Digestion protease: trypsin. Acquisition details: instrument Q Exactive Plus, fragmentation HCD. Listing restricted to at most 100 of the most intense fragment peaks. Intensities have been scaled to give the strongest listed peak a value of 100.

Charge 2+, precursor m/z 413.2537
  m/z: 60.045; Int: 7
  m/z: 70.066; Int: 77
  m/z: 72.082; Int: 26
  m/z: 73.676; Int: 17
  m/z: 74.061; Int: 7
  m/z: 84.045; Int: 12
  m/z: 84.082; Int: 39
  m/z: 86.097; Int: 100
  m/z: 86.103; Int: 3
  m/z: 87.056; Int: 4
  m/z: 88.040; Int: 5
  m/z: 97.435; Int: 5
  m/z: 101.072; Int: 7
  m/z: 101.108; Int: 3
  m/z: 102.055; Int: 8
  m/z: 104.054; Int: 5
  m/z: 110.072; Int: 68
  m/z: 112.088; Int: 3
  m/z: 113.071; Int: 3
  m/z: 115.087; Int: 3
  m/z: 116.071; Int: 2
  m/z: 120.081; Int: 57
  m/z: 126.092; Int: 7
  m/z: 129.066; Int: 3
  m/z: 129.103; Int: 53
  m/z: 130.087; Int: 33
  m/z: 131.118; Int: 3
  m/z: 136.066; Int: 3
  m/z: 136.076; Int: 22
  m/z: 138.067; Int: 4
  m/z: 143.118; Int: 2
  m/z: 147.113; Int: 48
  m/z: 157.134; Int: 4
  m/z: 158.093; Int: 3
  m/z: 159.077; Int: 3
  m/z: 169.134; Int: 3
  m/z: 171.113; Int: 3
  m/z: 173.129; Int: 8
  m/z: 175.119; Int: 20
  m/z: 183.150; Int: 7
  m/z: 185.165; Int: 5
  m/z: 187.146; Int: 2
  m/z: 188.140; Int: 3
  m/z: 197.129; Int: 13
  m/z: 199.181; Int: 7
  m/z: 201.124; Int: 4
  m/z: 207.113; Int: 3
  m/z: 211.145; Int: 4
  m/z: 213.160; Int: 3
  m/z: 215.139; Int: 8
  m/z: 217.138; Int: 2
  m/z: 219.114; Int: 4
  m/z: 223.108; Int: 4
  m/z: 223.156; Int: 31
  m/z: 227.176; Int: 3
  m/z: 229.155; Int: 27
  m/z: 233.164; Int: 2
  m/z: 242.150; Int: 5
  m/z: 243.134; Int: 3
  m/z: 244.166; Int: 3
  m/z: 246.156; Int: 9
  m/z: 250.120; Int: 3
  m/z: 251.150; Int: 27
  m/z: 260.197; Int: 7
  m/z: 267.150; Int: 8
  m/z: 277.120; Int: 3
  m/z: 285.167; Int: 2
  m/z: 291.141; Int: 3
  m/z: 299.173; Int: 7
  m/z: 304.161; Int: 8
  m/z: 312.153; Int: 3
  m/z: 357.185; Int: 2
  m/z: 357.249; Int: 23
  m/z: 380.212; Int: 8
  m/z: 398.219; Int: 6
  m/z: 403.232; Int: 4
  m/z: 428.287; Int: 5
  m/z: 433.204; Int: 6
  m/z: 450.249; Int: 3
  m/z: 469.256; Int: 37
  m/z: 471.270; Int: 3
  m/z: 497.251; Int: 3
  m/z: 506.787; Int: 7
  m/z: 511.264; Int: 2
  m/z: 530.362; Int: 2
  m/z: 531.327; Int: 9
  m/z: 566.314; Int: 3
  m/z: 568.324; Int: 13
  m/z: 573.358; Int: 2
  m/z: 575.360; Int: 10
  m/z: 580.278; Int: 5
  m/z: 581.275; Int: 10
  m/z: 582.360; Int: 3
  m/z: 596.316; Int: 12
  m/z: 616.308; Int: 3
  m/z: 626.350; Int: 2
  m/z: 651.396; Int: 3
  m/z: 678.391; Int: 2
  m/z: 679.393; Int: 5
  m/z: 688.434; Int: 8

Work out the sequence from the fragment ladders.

Precursor neutral mass is 824.493 Da (m/z 413.2537, charge state 2+).

y series, reading in from the C-terminus, initial value water plus a proton (19.018):
y1 147.113: +128.095 = K
y2 260.197: +113.084 = L/I
y3 357.249: +97.052 = P
y4 428.287: +71.038 = A
y5 575.360: +147.073 = F
y6 688.434: +113.074 = L/I
Step from the last y ion to MH+: 137.07 = H

The b series goes from the N-terminus, and its starting value is a proton (1.007):
b2 251.150: +250.143 = maybe H + L/I; order not shown
b3 398.219: +147.069 = F
b4 469.256: +71.037 = A
b5 566.314: +97.058 = P
b6 679.393: +113.079 = L/I
Final b -> MH+ less water: 128.10 = K

The peptide HLFAPLK is the match, with a theoretical mass of 824.491 Da. The ladders do not distinguish L from I.

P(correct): 99%
Annotated peaks:
mz,ion
70.066,P immonium
84.082,K-NH3 immonium
86.097,L/I immonium
101.108,K immonium
110.072,H immonium
120.081,F immonium
129.103,y(1)-H2O
130.087,y(1)-NH3
147.113,y(1)
183.150,internal-PL-CO
211.145,internal-PL
219.114,internal-FA
223.156,a(2)
251.150,b(2)
260.197,y(2)
357.249,y(3)
380.212,b(3)-H2O
398.219,b(3)
428.287,y(4)
469.256,b(4)
566.314,b(5)
575.360,y(5)
651.396,a(6)
679.393,b(6)
688.434,y(6)